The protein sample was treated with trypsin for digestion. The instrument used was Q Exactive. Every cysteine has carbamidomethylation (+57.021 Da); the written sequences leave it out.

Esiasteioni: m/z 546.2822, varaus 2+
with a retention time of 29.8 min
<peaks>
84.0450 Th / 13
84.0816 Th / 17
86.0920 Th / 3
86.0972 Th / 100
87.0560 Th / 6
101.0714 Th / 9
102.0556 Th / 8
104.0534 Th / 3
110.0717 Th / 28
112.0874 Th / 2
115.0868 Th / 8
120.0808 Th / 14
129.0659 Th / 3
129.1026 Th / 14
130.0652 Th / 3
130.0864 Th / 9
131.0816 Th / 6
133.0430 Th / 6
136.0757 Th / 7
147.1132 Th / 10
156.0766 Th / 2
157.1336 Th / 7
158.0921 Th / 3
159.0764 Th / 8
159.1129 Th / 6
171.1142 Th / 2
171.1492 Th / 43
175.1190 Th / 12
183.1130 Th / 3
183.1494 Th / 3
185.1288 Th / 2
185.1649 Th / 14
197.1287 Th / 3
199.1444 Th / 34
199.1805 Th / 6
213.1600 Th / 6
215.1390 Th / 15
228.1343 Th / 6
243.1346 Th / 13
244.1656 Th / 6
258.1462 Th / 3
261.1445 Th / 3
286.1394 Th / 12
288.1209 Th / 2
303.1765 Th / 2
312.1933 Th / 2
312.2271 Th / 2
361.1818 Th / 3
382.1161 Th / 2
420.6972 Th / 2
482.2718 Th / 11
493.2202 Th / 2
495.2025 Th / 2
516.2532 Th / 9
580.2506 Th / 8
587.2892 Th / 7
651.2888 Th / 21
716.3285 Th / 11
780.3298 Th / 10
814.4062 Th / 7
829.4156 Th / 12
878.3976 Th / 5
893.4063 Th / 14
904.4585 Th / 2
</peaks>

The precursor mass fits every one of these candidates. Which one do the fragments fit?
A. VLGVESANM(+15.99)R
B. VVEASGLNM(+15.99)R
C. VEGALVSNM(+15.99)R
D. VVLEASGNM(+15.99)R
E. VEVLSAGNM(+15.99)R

Answer D: VVLEASGNM(+15.99)R. Ion matches (b and y): 2 for A, 3 for B, 2 for C, 8 for D and 3 for E.

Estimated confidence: 99%
Labelled peaks:
86.0972  Imm-L/I
171.1492  a2
199.1444  b2
651.2888  y6
215.1390  internal LE-28
893.4063  y8
185.1649  internal VL-28
84.0450  Imm-E-18
243.1346  internal LE
829.4156  y8-64
175.1190  y1
716.3285  y7-64
780.3298  y7
516.2532  y5-64
102.0556  Imm-E
580.2506  y5
159.0764  internal AS
587.2892  y6-64
131.0816  internal AS-28
87.0560  Imm-N
213.1600  internal VL
104.0534  Imm-M
158.0921  y1-17
112.0874  Imm-R-17
288.1209  internal EAS
312.2271  b3
493.2202  y4